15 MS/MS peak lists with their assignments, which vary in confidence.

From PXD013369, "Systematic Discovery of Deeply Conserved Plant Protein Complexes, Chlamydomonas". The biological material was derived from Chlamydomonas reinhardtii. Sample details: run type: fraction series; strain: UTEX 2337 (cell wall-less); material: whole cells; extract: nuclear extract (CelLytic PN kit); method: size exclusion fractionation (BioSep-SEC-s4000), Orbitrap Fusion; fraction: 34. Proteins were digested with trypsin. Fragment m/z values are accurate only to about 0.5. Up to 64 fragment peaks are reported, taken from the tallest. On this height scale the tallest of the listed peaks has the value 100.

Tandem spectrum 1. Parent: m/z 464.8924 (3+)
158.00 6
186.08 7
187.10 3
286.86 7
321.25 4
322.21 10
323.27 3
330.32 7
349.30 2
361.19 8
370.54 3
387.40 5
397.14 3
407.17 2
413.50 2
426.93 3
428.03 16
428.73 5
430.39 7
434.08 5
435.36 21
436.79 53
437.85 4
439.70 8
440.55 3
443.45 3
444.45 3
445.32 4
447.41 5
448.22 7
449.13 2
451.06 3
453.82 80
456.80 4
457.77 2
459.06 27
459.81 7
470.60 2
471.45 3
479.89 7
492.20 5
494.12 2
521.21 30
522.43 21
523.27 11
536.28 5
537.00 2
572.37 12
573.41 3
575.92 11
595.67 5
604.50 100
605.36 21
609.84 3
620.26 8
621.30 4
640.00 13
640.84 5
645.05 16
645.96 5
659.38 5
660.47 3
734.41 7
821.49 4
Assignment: no reliable match

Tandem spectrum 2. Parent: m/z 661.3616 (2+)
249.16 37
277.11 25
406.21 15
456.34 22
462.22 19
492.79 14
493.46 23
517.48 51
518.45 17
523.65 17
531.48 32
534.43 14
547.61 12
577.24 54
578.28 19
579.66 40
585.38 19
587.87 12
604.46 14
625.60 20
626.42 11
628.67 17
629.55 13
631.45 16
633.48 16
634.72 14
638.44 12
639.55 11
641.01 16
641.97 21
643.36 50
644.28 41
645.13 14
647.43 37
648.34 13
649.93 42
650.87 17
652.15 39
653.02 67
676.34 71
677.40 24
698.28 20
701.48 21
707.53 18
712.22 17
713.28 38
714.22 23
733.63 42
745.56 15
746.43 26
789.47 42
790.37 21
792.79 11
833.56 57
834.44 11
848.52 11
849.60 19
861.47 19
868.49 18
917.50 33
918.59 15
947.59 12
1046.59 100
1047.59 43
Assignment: FLNSFKEPLAR
Conf.: 0.85
Also possible: n/a
Formula: C62H96N16O16
Fragment ions: 456.34 = y(4), 462.22 = b(4), 531.48 = y(9)++, 585.38 = y(5), 587.87 = y(10)++, 652.15 = p-H2O++, 713.28 = y(6), 848.52 = b(7)-H2O, 947.59 = y(8)

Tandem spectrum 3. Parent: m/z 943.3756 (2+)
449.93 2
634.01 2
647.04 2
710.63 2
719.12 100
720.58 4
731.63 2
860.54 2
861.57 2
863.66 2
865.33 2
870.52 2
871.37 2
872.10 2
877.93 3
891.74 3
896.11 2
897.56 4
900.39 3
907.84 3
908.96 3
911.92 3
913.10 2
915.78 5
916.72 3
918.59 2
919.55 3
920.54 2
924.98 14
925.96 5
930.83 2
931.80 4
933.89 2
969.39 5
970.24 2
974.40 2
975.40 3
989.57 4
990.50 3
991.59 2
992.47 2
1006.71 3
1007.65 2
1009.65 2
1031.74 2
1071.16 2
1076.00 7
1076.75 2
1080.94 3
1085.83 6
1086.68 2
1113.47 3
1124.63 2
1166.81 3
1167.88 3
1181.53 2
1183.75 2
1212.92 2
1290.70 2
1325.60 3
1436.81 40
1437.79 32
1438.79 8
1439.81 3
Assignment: not identified

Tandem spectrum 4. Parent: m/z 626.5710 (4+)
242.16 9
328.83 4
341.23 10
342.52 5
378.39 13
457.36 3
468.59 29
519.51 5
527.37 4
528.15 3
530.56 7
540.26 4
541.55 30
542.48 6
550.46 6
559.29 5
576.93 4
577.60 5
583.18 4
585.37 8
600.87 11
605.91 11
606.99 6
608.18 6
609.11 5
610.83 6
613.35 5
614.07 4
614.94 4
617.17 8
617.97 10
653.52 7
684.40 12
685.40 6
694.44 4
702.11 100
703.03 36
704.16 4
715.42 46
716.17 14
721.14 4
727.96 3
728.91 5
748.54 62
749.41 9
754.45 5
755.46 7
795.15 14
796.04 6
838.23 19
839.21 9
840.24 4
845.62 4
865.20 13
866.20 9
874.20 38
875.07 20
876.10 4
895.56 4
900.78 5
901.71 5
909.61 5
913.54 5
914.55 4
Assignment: no peptide assigned

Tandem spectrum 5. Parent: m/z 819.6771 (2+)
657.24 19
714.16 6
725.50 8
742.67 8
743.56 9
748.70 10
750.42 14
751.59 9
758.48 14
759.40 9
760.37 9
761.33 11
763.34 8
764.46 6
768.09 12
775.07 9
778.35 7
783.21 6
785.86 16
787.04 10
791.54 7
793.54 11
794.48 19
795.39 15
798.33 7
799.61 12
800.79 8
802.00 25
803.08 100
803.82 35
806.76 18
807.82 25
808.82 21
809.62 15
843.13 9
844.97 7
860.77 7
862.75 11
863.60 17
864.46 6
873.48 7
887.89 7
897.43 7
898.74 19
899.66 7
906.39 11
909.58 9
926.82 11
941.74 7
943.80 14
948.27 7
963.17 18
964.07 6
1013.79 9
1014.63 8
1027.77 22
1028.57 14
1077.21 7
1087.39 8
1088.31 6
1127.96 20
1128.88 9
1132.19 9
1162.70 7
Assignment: not identified

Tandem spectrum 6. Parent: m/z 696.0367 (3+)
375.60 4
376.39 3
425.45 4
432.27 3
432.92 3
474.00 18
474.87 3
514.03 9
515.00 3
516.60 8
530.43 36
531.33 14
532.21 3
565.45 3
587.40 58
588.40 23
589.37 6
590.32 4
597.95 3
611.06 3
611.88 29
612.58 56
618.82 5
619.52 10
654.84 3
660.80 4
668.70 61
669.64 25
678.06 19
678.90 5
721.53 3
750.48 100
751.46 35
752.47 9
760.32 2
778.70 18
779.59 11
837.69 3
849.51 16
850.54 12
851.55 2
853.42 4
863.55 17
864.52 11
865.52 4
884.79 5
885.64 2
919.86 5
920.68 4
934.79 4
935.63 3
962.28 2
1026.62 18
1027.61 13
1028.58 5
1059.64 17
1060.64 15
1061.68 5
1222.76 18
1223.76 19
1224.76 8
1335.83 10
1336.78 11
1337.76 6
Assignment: not identified

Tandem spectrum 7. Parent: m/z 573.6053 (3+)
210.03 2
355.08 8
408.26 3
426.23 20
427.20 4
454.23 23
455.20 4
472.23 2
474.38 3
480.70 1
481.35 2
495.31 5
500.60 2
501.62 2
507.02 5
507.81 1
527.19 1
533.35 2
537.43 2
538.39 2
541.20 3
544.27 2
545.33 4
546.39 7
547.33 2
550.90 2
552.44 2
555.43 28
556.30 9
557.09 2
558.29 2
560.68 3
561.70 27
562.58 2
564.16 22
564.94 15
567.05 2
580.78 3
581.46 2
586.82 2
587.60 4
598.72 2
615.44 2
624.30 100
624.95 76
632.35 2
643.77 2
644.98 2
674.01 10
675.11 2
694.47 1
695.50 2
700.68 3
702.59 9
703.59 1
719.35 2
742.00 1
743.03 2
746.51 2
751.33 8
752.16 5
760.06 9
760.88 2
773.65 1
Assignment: EADGVSAEMLEAANRR
Conf.: 0.99
Also possible: n/a
Formula: C68H115N23O27S
Fragment ions: 355.08 = b(4)-H2O, 454.23 = b(5)-H2O, 455.20 = b(5)-H2O isotope, 541.20 = b(6)-H2O, 545.33 = y(9)++, 580.78 = y(10)++, 624.30 = y(11)++, 674.01 = y(12)++, 702.59 = y(13)++, 751.33 = y(14)-NH3++ or y(14)-H2O++, 760.06 = y(14)++

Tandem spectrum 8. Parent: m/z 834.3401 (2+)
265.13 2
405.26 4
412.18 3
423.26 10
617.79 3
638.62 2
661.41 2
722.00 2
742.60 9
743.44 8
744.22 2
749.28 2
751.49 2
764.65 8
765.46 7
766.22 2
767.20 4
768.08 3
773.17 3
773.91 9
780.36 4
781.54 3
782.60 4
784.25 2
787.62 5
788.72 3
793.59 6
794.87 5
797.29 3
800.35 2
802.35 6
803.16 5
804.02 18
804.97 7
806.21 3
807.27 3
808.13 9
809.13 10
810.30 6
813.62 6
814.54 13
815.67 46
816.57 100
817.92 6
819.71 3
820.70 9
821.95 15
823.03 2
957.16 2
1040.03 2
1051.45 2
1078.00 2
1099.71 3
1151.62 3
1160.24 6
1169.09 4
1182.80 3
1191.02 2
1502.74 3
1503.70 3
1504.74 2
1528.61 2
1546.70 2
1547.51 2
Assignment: not identified

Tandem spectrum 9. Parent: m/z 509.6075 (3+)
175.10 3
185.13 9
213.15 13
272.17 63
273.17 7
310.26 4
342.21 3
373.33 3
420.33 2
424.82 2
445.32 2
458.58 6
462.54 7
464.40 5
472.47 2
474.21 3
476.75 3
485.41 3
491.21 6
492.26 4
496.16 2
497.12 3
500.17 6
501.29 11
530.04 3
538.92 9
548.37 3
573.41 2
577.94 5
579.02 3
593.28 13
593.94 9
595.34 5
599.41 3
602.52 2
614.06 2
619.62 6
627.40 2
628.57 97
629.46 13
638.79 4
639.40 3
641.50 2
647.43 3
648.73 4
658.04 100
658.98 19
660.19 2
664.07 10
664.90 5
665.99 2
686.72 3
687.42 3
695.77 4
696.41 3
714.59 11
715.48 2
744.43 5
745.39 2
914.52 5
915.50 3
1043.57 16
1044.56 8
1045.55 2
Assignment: VLEGLDALNSKDPR
Conf.: 0.90
Also possible: n/a
Formula: C65H111N19O23
Fragment ions: 175.10 = y(1), 185.13 = a(2), 213.15 = b(2), 272.17 = y(2), 342.21 = b(3), 593.28 = y(11)++, 627.40 = b(6), 628.57 = b(12)++, 658.04 = y(12)++, 714.59 = y(13)++

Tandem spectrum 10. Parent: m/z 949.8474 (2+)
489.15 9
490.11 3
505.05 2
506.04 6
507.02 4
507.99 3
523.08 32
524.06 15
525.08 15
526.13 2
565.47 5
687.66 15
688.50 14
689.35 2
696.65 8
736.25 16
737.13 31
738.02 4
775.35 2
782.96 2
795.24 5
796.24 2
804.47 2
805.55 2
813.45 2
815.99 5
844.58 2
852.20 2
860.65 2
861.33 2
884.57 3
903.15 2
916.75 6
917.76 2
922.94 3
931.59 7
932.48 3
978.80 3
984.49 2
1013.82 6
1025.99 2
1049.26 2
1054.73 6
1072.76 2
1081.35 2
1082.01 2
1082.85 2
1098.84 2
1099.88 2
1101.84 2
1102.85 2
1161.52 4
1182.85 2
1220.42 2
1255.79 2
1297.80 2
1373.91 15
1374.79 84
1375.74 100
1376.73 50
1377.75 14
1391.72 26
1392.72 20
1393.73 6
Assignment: not identified

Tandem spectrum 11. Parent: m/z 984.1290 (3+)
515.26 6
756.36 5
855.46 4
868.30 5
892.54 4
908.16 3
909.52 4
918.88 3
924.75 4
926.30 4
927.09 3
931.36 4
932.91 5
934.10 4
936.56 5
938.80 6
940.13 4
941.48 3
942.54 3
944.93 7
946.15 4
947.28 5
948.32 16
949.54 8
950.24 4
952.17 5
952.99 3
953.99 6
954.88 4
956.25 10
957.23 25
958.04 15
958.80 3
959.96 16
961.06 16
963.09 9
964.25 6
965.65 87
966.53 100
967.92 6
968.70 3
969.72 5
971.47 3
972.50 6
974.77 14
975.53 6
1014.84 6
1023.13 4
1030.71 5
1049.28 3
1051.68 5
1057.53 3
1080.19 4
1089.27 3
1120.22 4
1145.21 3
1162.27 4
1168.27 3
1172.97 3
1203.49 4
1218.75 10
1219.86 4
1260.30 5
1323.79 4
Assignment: not identified

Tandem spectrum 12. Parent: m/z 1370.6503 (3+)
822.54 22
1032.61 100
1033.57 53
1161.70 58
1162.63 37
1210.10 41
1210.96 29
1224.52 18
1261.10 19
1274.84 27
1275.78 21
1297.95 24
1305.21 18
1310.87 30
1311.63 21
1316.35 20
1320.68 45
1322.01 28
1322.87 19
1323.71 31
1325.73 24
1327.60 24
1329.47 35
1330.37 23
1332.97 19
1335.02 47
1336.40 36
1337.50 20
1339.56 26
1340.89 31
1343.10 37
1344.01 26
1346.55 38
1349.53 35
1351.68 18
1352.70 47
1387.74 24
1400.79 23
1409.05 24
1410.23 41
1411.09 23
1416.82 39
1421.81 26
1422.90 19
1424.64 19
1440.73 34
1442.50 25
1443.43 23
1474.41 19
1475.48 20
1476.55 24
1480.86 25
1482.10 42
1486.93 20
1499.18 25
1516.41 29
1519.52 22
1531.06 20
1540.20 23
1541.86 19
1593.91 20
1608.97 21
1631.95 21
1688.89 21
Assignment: LEAC(cam)KGGC(cam)FSVTGILFQLDNGPDNELLEPIFANMPSR
Conf.: 0.90
Also possible: n/a
Formula: C180H281N47O57S3
Fragment ions: 822.54 = y(7), 1032.61 = y(9), 1033.57 = y(9) isotope, 1161.70 = y(10), 1162.63 = y(10) isotope, 1274.84 = y(11), 1275.78 = y(11) isotope, 1297.95 = b(24)++, 1310.87 = b(12), 1387.74 = y(12), 1400.79 = y(25)++, 1475.48 = b(27)++, 1480.86 = b(14), 1531.06 = b(28)-H2O++, 1540.20 = b(28)++, 1593.91 = b(15)

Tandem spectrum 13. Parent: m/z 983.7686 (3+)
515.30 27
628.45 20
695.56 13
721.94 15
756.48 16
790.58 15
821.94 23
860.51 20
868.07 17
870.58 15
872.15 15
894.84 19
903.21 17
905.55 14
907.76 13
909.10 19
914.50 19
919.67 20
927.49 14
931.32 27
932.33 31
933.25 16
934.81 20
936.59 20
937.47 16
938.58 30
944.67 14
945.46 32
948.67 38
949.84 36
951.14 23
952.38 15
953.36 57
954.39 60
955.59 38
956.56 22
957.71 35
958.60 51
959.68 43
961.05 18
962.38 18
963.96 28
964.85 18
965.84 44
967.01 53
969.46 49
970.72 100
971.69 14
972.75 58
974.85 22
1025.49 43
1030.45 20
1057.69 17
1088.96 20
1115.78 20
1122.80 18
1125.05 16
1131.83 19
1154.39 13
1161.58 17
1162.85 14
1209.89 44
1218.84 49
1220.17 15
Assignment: not identified

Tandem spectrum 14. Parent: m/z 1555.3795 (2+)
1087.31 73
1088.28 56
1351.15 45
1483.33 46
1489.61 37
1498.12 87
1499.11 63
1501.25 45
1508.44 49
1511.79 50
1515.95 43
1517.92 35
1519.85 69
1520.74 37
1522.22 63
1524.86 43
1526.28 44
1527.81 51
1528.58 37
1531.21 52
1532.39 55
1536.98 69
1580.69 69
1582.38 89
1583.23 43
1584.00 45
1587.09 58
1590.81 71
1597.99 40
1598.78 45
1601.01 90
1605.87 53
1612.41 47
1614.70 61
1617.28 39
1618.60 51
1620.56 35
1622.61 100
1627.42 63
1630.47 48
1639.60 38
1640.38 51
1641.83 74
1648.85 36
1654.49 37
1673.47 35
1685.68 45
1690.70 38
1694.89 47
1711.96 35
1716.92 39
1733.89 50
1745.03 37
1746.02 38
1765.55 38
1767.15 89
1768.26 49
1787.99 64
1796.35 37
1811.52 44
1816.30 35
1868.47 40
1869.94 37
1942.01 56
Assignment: unassigned

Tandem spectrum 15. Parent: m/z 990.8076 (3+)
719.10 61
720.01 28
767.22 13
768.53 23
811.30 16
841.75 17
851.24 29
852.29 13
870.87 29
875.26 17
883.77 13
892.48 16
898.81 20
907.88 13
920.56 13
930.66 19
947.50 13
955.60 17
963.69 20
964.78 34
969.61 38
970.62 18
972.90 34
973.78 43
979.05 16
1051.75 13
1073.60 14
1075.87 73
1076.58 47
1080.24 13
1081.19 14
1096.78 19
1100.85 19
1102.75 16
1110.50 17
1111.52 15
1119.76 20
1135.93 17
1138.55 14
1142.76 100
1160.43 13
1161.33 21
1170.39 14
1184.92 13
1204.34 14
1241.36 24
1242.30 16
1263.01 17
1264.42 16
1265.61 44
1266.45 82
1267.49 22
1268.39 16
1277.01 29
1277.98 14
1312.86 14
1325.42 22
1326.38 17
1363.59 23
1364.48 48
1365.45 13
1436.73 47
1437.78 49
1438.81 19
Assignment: none found